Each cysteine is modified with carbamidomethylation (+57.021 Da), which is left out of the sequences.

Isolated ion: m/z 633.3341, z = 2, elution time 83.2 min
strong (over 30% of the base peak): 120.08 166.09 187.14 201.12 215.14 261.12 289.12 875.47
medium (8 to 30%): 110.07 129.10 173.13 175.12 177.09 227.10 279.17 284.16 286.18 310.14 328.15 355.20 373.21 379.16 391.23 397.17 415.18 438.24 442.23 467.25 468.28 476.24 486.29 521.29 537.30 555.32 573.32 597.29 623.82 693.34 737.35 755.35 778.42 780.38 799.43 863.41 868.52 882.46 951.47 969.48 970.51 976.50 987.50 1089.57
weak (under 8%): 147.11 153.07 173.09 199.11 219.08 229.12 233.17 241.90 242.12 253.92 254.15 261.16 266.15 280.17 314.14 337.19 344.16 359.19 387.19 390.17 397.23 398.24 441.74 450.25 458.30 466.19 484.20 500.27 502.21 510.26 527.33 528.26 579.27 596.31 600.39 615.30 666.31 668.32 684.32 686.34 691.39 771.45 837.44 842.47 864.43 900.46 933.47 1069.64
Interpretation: TLASLSPETSLF
Match confidence: 0.99
Modifications: none; Monoisotopic mass: 1264.6551 Da; Error: -1.1 ppm; Bonds covered: 9 of 11; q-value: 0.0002; Measured neutral mass: 1264.654 Da
Peak annotations:
* 187.14 = a2
* 166.09 = y1
* 215.14 = b2
* 120.08 = immonium F
* 201.12 = SL internal
* 279.17 = y2
* 693.34 = y6
* 555.32 = b6-H2O
* 573.32 = b6
* 969.48 = b10-H2O
* 310.14 = PET-H2O internal
* 286.18 = b3
* 355.20 = b4-H2O
* 227.10 = PE internal
* 328.15 = PET internal
* 173.13 = SL-CO internal
* 468.28 = b5-H2O
* 799.43 = b8
* 415.18 = SPET internal
* 882.46 = b9-H2O
* 486.29 = b5
* 373.21 = b4
* 467.25 = y4
* 987.50 = b10
* 780.38 = y7
* 359.19 = ASLS internal
* 261.16 = y2-H2O
* 900.46 = b9
* 199.11 = PE-CO internal
* 458.30 = a5
* 314.14 = SPE internal

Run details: This sample is of Mus musculus origin. Conditions of this sample: material: primary myoblasts; genotype: floxed control (Tnf flox); time: 2 days differentiation; extract: cytoplasmic protein fraction. The proteins had been digested by trypsin. Instrument: Orbitrap Exploris 480; fragmentation: HCD.